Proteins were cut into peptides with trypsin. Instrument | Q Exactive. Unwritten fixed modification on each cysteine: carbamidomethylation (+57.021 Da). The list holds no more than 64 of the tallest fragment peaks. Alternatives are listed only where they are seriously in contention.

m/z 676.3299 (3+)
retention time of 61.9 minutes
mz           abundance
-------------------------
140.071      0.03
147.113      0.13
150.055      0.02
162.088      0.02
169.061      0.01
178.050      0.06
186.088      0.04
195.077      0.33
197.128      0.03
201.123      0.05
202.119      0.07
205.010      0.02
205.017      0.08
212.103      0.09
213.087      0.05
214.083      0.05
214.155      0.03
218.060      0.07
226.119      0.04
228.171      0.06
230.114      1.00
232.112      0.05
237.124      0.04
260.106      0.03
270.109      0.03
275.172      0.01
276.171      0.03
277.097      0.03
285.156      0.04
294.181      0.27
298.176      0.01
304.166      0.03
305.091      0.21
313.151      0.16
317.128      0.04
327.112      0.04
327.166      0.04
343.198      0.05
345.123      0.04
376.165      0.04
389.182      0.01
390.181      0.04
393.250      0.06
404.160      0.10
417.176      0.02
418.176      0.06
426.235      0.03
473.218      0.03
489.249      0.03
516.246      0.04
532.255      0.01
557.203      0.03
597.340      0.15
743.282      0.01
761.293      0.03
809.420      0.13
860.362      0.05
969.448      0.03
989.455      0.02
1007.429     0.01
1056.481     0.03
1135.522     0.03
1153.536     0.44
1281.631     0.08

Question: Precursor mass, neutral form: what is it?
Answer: Multiplying (m/z − 1.00728) by 3 gives a neutral mass of 2025.968 Da.

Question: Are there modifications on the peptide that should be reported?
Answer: No reportable modification.

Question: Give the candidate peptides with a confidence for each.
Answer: TQISGCVKPSCPDGFVFK
Probability: 99%

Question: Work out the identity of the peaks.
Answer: 147.113 y1; 294.181 y2; 393.250 y3; 197.128 y3²⁺; 597.340 y5; 809.420 y7; 969.448 y8; 1056.481 y9; 1153.536 y10; 1281.631 y11; 230.114 b2; 343.198 b3; 276.171 y2-H2O; 1135.522 y10-H2O; 212.103 b2-H2O; 213.087 b2-NH3; 202.119 a2; 201.123 internal IS; 218.060 internal GC; 228.171 internal VK; 232.112 internal CV-CO; 260.106 internal CV; 270.109 internal PDG; 304.166 internal GFV; 305.091 internal SGC; 317.128 internal GCV; 327.112 internal PSC-H2O; 345.123 internal PSC; 404.160 internal SGCV; 417.176 internal PDGF; 418.176 internal ISGC; 473.218 internal KPSC; 516.246 internal PDGFV; 557.203 internal PSCPD

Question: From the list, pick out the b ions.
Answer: b2 and b3.

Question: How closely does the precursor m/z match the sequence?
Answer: Error in ppm: +1.3 (calculated m/z 676.3290).